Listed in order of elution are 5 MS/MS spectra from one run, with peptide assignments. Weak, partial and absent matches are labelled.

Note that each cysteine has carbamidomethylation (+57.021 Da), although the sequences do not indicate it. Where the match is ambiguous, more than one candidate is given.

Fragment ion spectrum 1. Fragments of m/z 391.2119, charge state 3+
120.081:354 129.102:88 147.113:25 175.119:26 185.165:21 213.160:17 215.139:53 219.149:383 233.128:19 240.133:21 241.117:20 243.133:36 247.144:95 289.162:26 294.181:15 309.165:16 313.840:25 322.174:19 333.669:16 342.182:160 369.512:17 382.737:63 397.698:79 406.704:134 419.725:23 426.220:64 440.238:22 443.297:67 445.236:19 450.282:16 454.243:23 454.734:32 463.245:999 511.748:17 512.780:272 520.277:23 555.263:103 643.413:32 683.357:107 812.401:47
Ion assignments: [(175.119, "y1"), (289.162, "y2"), (426.220, "y3"), (555.263, "y4"), (683.357, "y5"), (342.182, "y5^2"), (812.401, "y6"), (406.704, "y6^2"), (463.245, "y7^2"), (309.165, "y7^3"), (512.780, "y8^2"), (247.144, "b2"), (333.669, "y5-17^2"), (397.698, "y6-18^2"), (454.243, "y7-18^2"), (454.734, "y7-17^2"), (219.149, "a2"), (185.165, "int VL-28"), (213.160, "int VL"), (215.139, "int LE-28"), (243.133, "int LE"), (120.081, "imm F")]
Top hit: FVLEKEHNR (confident)
Modifications: none
Monoisotopic mass: 1170.6146 Da
Cleavages seen: 8 of 8
Observed mass: 1170.614 Da
Residues whose order the peaks leave open: none

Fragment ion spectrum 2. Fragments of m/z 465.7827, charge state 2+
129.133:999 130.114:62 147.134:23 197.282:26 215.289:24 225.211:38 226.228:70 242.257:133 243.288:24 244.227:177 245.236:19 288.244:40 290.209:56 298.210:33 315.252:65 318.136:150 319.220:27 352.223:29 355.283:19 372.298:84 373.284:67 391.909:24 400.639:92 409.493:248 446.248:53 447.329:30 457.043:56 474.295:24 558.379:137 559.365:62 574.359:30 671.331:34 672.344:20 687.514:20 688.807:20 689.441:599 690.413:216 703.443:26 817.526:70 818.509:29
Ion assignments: [(672.344, "y5-17")]
Top hit: LKMWKPK (possible)
Observed mass: 929.551 Da

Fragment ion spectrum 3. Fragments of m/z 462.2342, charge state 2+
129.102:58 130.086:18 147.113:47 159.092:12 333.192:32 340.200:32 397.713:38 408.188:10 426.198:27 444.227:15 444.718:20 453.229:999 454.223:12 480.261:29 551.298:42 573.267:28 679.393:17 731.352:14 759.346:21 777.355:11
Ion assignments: [(147.113, "y1"), (333.192, "y2"), (480.261, "y3"), (551.298, "y4"), (679.393, "y5"), (340.200, "y5^2"), (397.713, "y6^2"), (777.355, "b6"), (129.102, "y1-18"), (130.086, "y1-17"), (426.198, "b4-18"), (573.267, "b5-18"), (759.346, "b6-18"), (453.229, "parent-18^2"), (159.092, "imm W")]
Top hit: EDKAFWK (confident)
Modifications: none
Monoisotopic mass: 922.4549 Da
Cleavages seen: 6 of 6
Observed mass: 922.454 Da
Residues whose order the peaks leave open: none

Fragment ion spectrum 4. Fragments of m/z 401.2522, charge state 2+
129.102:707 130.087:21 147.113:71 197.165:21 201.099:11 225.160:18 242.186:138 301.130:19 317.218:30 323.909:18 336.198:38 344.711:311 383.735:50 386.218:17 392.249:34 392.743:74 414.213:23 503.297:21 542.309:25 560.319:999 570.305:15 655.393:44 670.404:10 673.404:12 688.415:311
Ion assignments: [(147.113, "y1"), (317.218, "y3"), (503.297, "y4"), (560.319, "y5"), (688.415, "y6"), (344.711, "y6^2"), (242.186, "b2"), (542.309, "b5"), (655.393, "b6"), (129.102, "y1-18"), (130.087, "y1-17"), (336.198, "y6-17^2"), (225.160, "b2-17"), (392.249, "parent-18^2"), (392.743, "parent-17^2"), (301.130, "int GWG"), (414.213, "int GWGL")]
Top hit: IKGWGLK (confident)
Modifications: none
Monoisotopic mass: 800.4909 Da
Cleavages seen: 6 of 6
Observed mass: 800.490 Da
Residues whose order the peaks leave open: none

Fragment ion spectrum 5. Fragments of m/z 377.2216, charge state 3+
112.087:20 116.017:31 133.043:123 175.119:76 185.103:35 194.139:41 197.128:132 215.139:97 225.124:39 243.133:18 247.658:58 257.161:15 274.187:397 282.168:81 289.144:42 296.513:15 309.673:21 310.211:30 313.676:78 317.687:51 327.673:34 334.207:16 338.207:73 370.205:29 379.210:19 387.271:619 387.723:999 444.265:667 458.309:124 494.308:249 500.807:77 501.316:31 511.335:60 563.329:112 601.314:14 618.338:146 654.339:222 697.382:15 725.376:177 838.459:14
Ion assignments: [(175.119, "y1"), (274.187, "y2"), (387.271, "y3"), (194.139, "y3^2"), (458.309, "y4"), (618.338, "y5"), (309.673, "y5^2"), (387.723, "y6^2"), (444.265, "y7^2"), (296.513, "y7^3"), (500.807, "y8^2"), (334.207, "y8^3"), (243.133, "b2"), (257.161, "y2-17"), (601.314, "y5-17"), (379.210, "y6-17^2"), (225.124, "b2-18"), (338.207, "b3-18"), (494.308, "b4-18"), (247.658, "b4-18^2"), (654.339, "b5-18"), (327.673, "b5-18^2"), (725.376, "b6-18"), (838.459, "b7-18"), (215.139, "a2"), (112.087, "imm R-17"), (133.043, "imm C(cam)")]
Top hit: ELLRCALVR (confident)
Modifications: only the fixed ones
Monoisotopic mass: 1128.6437 Da
Cleavages seen: 8 of 8
Observed mass: 1128.643 Da
Residues whose order the peaks leave open: none

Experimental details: Conditions of this sample: run type: standard. Fragmented using HCD. No biological sample was used; the peptides were synthesised.